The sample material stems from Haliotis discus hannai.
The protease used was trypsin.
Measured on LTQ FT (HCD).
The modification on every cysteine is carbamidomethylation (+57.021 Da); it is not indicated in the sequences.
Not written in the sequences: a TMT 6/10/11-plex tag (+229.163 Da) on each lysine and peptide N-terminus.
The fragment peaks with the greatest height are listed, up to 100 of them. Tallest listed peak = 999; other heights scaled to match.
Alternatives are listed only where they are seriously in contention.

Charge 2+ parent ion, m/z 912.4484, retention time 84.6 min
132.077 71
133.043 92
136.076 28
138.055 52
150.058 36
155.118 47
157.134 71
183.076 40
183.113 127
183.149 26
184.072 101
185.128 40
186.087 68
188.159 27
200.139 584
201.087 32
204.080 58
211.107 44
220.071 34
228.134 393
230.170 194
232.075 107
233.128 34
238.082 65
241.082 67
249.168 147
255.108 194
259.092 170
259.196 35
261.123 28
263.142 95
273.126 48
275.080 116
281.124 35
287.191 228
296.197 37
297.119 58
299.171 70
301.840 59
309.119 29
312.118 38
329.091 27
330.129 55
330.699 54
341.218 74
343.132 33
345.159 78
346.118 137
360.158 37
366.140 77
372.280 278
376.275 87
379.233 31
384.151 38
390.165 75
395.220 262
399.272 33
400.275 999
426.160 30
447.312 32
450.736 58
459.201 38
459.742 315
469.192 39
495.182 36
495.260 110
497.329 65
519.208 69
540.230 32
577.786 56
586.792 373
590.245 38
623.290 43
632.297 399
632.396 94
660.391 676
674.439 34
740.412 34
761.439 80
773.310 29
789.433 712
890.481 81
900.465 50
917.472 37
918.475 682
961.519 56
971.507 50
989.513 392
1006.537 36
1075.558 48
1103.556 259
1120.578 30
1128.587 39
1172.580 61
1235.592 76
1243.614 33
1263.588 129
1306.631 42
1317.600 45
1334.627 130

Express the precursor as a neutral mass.
It comes to 1822.882 Da, via (m/z − 1.00728) × 2.

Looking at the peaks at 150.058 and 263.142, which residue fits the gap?
The gap amounts to 113.084; the matching residue is leucine or isoleucine (L/I) at residue mass 113.084.

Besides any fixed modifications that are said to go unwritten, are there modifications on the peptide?
Negative.

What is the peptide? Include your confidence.
1. GLPYEEANCAINLM (confidence 99%)

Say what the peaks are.
Imm-C(cam): 133.043
Imm-Y: 136.076
y1: 150.058
int(AI-CO): 157.134
int(EA-H2O): 183.076
int(AI): 185.128
int(AN): 186.087
int(IN-CO): 200.139
int(EA): 201.087
int(CA-CO): 204.080
int(IN): 228.134
intact tag: 230.170
int(CA): 232.075
int(PY-CO): 233.128
int(EE-H2O): 241.082
int(EE): 259.092
a1: 259.196
int(PY): 261.123
y2: 263.142
int(NC): 275.080
b1: 287.191
int(AIN): 299.171
int(EEA-H2O): 312.118
int(EEA): 330.129
int(INL): 341.218
int(CAI): 345.159
int(ANC): 346.118
y3-NH3: 360.158
a2: 372.280
int(PYE): 390.165
b2: 400.275
int(NCAI): 459.201
b3: 497.329
int(PYEE): 519.208
int(PYEEA): 590.245
a4: 632.396
b4: 660.391
a5: 761.439
b5: 789.433
a6: 890.481
b6-H2O: 900.465
b6: 918.475
a7: 961.519
b7-H2O: 971.507
b7: 989.513
a8: 1075.558
b8: 1103.556
a9: 1235.592
b9: 1263.588
a10: 1306.631
b10-NH3: 1317.600
b10: 1334.627

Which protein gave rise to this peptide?
Hemocyanin type 1 (A0A7R6RYX0), residues 1490 to 1503.

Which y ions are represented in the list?
y1 and y2.